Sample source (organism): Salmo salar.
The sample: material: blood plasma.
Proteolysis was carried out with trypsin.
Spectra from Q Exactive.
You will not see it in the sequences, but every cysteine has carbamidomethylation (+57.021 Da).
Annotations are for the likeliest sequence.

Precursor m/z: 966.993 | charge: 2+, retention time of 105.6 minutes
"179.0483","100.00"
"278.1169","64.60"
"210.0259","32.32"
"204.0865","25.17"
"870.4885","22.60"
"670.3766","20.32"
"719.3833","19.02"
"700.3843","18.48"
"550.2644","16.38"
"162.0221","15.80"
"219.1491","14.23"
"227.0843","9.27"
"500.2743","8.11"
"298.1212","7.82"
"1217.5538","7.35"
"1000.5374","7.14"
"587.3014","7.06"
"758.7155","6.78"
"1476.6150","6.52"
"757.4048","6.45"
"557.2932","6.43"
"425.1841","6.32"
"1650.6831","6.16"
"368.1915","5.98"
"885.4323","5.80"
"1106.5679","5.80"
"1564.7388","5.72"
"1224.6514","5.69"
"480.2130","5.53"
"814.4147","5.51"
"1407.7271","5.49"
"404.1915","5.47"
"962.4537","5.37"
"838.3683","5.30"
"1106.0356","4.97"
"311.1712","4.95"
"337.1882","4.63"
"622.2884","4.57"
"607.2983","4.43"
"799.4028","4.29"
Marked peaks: y1 +C at 179.0483; y2 +V at 278.1169; y3 +F at 425.1841; b5 at 587.3014; b6 +L at 700.3843; b7 +G at 757.4048; b8 +I at 870.4885; b9(2+) +E at 500.2743; b14(2+) at 719.3833; PVN internal at 311.1712; GPVN internal at 368.1915; NAAF internal at 404.1915
Match: SLKEELGIEGPVNAAFVC (prob. 99%)
PTMs: only the fixed ones | Formula: C85H137N21O28S | Theoretical neutral mass: 1931.9663 Da | Explained intensity: 51% | Source protein: Hemopexin (hpxb, A0A1S3MVQ2) | Location: 338-355 | Protein's organism: Salmo salar | Observed mass: 1931.971 Da | Peptide ends: one end was not made by the enzyme | Order not shown by the fragments: S1-E5, G10-A14